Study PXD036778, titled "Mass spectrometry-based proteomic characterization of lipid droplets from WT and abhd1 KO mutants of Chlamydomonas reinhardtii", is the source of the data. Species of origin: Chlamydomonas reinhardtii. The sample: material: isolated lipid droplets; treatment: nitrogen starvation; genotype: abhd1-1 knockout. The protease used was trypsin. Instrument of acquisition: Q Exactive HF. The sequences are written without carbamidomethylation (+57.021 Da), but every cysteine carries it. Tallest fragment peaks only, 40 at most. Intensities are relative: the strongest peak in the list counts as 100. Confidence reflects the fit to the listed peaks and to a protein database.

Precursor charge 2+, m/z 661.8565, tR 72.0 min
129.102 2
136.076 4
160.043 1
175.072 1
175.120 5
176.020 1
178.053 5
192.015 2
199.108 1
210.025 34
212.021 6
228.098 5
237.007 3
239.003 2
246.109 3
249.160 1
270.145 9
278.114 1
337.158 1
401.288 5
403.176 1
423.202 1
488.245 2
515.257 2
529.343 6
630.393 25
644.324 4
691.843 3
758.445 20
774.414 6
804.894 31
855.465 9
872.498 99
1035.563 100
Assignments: 136.076 imm. Y, 175.072 b(2), 175.120 y(1), 270.145 b(3)-H2O, 278.114 YN internal, 401.288 y(3), 529.343 y(4), 630.393 y(5), 758.445 y(6), 855.465 y(7)-NH3, 872.498 y(7), 1035.563 y(8)
Putative peptide: SSLYNQTQLLR
Reliability: 0.99
Could also be: none close
PTMs: none; Calculated mass: 1321.6990 Da; Mass error: -0.4 ppm; Backbone bonds with an ion: 8 of 10; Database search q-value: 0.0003